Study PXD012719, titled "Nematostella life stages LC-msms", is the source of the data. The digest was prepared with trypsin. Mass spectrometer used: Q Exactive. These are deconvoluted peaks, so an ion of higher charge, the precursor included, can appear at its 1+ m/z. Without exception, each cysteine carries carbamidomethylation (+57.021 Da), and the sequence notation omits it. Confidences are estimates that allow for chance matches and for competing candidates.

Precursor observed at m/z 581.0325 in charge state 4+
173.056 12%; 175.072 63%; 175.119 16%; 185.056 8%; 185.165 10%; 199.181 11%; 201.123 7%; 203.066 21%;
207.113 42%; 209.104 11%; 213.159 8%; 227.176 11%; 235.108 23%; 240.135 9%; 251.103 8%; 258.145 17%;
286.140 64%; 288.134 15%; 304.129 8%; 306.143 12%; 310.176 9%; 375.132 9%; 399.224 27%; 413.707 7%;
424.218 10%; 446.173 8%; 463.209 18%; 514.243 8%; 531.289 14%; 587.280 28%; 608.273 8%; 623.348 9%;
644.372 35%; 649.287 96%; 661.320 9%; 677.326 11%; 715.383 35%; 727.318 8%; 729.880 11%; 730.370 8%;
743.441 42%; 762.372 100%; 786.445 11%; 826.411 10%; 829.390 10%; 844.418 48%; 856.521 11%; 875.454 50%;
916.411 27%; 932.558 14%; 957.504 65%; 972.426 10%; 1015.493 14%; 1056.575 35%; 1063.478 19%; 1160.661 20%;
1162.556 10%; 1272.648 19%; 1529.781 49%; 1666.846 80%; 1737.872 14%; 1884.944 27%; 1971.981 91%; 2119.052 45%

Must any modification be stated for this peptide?
Negative.

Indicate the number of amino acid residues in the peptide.
The peptide is 20 residues long.

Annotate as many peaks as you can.
310.176 y2, 424.218 y3, 587.280 y4, 715.383 y5, 844.418 y6, 957.504 y7, 1056.575 y8, 1272.648 y10, 729.880 y12 2+, 1529.781 y13, 1666.846 y14, 1737.872 y15, 1884.944 y16, 1971.981 y17, 2119.052 y18, 203.066 b2, 826.411 y6-H2O, 413.707 y6-H2O 2+, 185.056 b2-H2O, 175.072 a2, 185.165 int. VL-CO, 201.123 int. VT, 207.113 int. SF-CO, 209.104 int. AH, 213.159 int. VL, 235.108 int. SF, 240.135 int. EK-H2O, 258.145 int. EK, 288.134 int. SFA-H2O, 306.143 int. SFA

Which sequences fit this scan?
DSFSFAHASVTDVLEKYNYK
Match confidence: very strong

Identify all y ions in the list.
y2, y3, y4, y5, y6, y7, y8, y10, y12, y13, y14, y15, y16, y17 and y18.

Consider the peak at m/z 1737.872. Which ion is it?
Peak m/z 1737.872 -> y15: the last 15 residues (AHASVTDVLEKYNYK), charge 1+.

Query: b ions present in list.
b2.

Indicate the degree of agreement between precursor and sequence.
That is an error of -0.1 ppm, since the calculated m/z is 581.0326.